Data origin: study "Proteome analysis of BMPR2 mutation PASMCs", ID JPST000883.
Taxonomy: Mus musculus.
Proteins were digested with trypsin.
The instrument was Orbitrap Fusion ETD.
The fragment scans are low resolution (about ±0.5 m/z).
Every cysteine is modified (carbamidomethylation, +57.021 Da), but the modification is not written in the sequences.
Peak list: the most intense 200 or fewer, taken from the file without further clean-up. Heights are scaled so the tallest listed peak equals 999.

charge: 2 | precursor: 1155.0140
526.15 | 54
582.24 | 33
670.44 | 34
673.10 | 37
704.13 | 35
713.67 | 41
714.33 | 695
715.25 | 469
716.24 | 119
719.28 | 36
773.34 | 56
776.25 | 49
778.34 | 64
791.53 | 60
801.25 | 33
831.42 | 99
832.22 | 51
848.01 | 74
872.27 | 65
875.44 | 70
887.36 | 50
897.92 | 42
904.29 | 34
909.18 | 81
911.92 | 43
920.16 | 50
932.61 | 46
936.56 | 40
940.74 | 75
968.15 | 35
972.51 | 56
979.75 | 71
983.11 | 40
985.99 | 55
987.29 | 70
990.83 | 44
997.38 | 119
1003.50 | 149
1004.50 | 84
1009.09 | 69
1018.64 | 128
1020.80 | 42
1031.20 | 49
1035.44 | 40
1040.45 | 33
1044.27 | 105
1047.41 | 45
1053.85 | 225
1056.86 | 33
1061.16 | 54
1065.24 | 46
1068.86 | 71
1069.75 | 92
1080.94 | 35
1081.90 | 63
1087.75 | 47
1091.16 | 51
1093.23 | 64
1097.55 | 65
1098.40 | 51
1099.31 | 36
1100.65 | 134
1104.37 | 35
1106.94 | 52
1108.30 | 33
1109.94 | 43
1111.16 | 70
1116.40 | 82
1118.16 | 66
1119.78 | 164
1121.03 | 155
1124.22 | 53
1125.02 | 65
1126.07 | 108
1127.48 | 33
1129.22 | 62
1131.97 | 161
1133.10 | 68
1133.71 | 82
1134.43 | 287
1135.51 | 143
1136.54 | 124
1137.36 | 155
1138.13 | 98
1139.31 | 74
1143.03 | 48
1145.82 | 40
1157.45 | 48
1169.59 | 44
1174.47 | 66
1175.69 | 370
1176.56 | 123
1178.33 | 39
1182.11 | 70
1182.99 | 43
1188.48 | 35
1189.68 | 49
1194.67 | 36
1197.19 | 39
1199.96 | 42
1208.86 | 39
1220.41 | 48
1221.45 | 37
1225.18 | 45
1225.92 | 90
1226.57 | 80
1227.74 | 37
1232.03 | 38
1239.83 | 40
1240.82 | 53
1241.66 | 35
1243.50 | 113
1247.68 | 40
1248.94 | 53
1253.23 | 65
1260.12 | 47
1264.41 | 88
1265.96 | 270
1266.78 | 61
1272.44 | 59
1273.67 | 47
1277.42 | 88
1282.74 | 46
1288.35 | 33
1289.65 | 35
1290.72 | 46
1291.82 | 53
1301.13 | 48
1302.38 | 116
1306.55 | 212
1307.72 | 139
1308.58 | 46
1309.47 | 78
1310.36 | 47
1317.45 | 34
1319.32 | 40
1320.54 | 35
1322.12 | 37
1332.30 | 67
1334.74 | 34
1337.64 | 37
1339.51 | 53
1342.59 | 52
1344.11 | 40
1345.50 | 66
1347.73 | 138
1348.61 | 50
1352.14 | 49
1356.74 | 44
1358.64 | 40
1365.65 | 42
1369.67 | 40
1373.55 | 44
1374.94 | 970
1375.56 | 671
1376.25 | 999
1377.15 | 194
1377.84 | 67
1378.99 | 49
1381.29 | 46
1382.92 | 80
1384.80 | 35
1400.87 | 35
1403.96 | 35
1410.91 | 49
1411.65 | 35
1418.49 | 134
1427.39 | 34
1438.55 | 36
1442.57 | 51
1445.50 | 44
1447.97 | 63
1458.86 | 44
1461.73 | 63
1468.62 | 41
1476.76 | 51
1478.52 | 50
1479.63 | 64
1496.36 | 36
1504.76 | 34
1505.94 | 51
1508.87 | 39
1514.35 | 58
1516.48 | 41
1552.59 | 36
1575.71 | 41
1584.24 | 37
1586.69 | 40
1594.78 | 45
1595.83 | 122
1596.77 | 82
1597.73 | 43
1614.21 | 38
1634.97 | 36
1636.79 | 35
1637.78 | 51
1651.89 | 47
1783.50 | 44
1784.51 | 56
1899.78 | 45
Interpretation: SGEHDFGAAFDGDGDRNMILGK - 99%
Mods: none; Molecular formula: C97H145N29O35S; Intensity explained: 14%; Source protein: Phosphoglucomutase-1 (Pgm1, Q9D0F9); Position in protein: 278-299; Precursor neutral mass: 2308.013 Da
Marked peaks:
1175.69 y11
1134.43 b11
1306.55 b13
1003.50 y9
1135.51 b11 13C
1307.72 b13 13C
1100.65 y10-H2O
1018.64 y19^2
1176.56 y11 13C
831.42 y7
1004.50 y9 13C
1116.40 b11-H2O
1345.50 b14-H2O
872.27 b9
773.34 a8
526.15 b5
1478.52 b15
1290.72 y12
1636.79 y16
801.25 b8